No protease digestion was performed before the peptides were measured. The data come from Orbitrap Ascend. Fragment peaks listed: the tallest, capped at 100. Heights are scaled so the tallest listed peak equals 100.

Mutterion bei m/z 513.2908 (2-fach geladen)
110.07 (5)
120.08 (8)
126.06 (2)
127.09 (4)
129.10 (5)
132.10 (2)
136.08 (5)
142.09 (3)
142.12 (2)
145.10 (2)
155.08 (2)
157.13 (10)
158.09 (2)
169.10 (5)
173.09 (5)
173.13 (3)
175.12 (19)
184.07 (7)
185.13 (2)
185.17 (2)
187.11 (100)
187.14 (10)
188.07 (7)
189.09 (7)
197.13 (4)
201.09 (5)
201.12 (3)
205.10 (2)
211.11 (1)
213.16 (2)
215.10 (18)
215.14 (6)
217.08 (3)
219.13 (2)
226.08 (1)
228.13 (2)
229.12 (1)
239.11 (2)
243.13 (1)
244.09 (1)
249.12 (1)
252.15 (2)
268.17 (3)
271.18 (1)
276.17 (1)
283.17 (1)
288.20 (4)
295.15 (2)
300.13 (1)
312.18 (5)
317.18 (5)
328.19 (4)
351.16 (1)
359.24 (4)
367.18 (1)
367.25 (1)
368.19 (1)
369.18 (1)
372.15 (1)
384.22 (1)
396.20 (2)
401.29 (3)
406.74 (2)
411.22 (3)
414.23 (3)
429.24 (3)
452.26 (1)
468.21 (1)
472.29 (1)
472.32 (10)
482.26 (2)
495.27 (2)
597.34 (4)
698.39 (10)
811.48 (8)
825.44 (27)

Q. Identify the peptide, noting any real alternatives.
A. DVITALTHR
Assignment confidence: almost certain, 99%
Could also be: nothing close

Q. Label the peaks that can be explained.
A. 110.07 is Imm-H, 145.10 is internal-TA-CO, 155.08 is internal-TA-H2O, 157.13 is internal-AL-CO, 158.09 is y1-NH3, 173.09 is internal-TA, 175.12 is y1, 185.13 is internal-AL, 185.17 is internal-VI-CO, 187.11 is a2, 187.14 is internal-IT-CO, 197.13 is internal-IT-H2O, 213.16 is internal-VI, 215.10 is b2, 215.14 is internal-IT, 239.11 is internal-TH, 295.15 is y2-NH3, 312.18 is y2, 328.19 is b3, 396.20 is y3-NH3, 411.22 is b4-H2O, 429.24 is b4, 482.26 is b5-H2O, 597.34 is y5, 698.39 is y6, 811.48 is y7

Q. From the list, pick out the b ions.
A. b2, b3 and b4.